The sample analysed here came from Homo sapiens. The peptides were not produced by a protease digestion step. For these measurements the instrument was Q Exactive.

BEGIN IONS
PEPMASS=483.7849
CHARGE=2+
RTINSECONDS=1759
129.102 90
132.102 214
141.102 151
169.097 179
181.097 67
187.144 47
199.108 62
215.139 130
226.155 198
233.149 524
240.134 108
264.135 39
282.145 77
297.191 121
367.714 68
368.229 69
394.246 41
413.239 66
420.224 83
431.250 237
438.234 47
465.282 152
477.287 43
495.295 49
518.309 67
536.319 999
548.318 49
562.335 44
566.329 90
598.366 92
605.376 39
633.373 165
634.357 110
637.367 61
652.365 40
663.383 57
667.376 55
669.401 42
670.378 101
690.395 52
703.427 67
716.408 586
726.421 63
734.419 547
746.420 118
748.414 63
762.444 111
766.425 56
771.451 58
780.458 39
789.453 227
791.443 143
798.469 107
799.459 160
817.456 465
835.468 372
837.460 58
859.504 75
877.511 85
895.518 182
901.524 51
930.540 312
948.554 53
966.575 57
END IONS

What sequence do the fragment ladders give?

The 2+ precursor at m/z 483.7849 corresponds to a neutral mass of 965.555 Da.

y series read C-terminus first; origin at water plus a proton (19.018):
y1 132.102: +113.084 = L/I
y2 233.149: +101.047 = T
y4 431.250: +198.101 = possibly P + T (order not shown)
y ion 670.378: +239.128 = a gap, not read here
y ion 798.469: +128.091 = K
y ion 895.518: +97.049 = P
Subtracting the last y ion from MH+: 71.04 = A

b ladder, read from the N-terminal end, beginning with a proton (1.007):
b2 169.097: +168.090 = possibly A + P (order not shown)
b3 297.191: +128.094 = K
b4 394.246: +97.055 = P
b5 465.282: +71.036 = A
b6 536.319: +71.037 = A
b7 633.373: +97.054 = P
b8 734.419: +101.046 = T
b9 835.468: +101.049 = T
Whole peptide (MH+, less water) minus the last b ion: 113.08 = L/I

The matching sequence is APKPAAPTTL, which has a calculated mass of 965.555 Da. Caveat: nothing in these steps tells L from I.

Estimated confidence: 99%
Identified fragments:
  132.102 y1
  233.149 y2
  431.250 y4
  670.378 y7
  798.469 y8
  895.518 y9
  169.097 b2
  297.191 b3
  394.246 b4
  465.282 b5
  536.319 b6
  633.373 b7
  734.419 b8
  367.714 b8(2+)
  835.468 b9
  215.139 y2-H2O
  413.239 y4-H2O
  652.365 y7-H2O
  780.458 y8-H2O
  877.511 y9-H2O
  518.309 b6-H2O
  716.408 b8-H2O
  817.456 b9-H2O
  141.102 a2
  605.376 a7
  181.097 int(PT-H2O)
  199.108 int(PT)
  226.155 int(PK)
  240.134 int(PAA)
  368.229 int(KPAA)
  438.234 int(PAAPT)
  562.335 int(PKPAAP)